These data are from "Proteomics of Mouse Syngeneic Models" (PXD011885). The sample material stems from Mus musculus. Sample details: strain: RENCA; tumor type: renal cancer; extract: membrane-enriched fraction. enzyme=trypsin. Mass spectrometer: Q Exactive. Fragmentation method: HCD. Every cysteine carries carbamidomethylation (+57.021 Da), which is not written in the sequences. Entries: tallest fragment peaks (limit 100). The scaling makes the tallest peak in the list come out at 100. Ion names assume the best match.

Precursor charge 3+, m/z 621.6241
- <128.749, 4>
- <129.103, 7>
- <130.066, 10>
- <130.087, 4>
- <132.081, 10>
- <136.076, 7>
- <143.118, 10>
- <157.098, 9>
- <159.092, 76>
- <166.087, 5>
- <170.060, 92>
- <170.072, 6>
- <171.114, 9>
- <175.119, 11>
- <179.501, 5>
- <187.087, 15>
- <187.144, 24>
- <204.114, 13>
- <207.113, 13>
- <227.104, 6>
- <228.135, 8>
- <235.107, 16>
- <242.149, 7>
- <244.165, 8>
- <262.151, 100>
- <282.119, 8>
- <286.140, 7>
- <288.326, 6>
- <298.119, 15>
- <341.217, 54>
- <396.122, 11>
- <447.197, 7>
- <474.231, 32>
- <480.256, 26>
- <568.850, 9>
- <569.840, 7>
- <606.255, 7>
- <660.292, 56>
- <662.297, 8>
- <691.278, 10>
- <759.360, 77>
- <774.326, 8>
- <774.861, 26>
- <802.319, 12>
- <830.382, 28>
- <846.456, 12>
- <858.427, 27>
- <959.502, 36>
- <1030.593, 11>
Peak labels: {"175.119": "y1 +R", "262.151": "y2 +S", "474.231": "y4 +PD", "660.292": "y6 +GE", "759.360": "y7 +V", "858.427": "y8 +V", "774.861": "y14^2", "830.382": "y15-17^2", "298.119": "b2-17", "129.103": "VG-28 internal", "157.098": "VG internal", "207.113": "FS-28 internal", "227.104": "EP internal", "235.107": "FS internal", "282.119": "SGH internal", "286.140": "VGE internal", "159.092": "imm(W)"}
Candidate: WQDFFSGHVVGEPDSR (strong, 90%)
Chemical formula: C84H115N23O26; Bonds covered: 7 of 15; Protein match: Disintegrin and metalloproteinase domain-containing protein 17 (Adam17, Q3UNK7); Position in protein: 111-126; Measured neutral mass: 1861.850 Da